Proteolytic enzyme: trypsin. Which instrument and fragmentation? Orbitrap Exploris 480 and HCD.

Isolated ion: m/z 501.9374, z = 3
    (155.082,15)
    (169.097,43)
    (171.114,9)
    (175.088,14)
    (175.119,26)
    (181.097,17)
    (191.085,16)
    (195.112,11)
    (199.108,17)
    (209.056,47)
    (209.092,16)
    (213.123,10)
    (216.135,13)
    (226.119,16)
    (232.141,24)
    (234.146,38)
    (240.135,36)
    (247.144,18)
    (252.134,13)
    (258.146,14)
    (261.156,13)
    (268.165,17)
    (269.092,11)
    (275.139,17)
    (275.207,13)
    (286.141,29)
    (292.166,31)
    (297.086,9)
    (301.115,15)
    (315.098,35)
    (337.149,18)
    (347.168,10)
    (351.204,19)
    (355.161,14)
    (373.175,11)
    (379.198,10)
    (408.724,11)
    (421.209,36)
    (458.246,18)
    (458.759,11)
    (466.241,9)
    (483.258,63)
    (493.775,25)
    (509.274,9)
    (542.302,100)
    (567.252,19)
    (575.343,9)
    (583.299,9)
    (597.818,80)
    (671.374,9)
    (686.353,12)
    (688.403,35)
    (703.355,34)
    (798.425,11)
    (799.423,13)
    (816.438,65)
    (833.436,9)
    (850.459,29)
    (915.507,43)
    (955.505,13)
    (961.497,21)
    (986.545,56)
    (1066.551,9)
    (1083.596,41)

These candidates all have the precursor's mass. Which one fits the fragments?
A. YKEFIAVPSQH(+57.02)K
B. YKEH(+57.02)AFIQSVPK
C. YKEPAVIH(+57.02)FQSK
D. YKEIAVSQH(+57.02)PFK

Answer: C
Matched fragment ions of the b and y series: 4 for A, 4 for B, 12 for C and 4 for D.

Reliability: 90%
Fragment assignments:
542.302	y(9)(2+)
597.818	y(10)-H2O(2+)
816.438	y(6)
986.545	y(8)
169.097	PA internal
915.507	y(7)
1083.596	y(9)
234.146	y(2)
421.209	b(3)
240.135	KE-H2O internal
703.355	y(5)
292.166	b(2)
493.775	y(8)(2+)
275.139	b(2)-NH3
268.165	PAV internal
258.146	KE internal
216.135	y(2)-H2O
408.724	y(6)(2+)
798.425	y(6)-H2O
583.299	IH(+57.02)FQ internal
509.274	y(4)
171.114	AV internal